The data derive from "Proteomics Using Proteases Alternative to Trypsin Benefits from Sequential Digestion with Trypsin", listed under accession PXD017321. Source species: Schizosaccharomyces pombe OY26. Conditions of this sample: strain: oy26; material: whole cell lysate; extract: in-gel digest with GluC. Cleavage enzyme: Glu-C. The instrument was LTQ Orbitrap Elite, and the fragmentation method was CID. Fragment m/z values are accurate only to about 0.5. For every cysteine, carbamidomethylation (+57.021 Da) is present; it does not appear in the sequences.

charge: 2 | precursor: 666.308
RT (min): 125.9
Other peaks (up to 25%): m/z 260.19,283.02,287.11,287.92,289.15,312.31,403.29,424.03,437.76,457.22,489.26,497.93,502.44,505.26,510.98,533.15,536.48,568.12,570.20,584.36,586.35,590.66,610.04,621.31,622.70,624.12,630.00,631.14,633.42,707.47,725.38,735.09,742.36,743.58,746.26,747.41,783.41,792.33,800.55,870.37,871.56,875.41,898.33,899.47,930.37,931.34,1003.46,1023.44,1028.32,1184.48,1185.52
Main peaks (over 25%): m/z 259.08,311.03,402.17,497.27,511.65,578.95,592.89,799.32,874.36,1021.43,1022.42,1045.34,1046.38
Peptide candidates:
- (+26.02)-LFDMGRQFYE (prob. 0.85)
- something unlisted (prob. 0.15)
Modified residues: an acetaldehyde adduct on the N-terminus
Theoretical neutral mass: 1330.6016 Da
Bonds covered: 8 of 9
Precursor neutral mass: 1330.601 Da
Order not shown by the fragments: L1-F2
Labelled peaks:
| m/z | ion |
|---|---|
| 1021.43 | b8 |
| 1045.34 | y8 |
| 402.17 | b3 |
| 511.65 | b8²⁺ |
| 799.32 | y6 |
| 1022.42 | b8 M+1 |
| 1046.38 | y8 M+1 |
| 311.03 | y2 |
| 874.36 | b7 |
| 259.08 | a2 |
| 592.89 | b9²⁺ |
| 437.76 | b7²⁺ |
| 1184.48 | b9 |
| 930.37 | y7 |
| 287.11 | b2 |
| 1185.52 | b9 M+1 |
| 875.41 | b7 M+1 |
| 746.26 | b6 |
| 403.29 | b3 M+1 |
| 931.34 | y7 M+1 |
| 742.36 | y5 |
| 747.41 | b6 M+1 |
| 1003.46 | b8-H2O |
| 533.15 | b4 |
| 1028.32 | y8-NH3 |
| 568.12 | y4-H2O |
| 505.26 | a4 |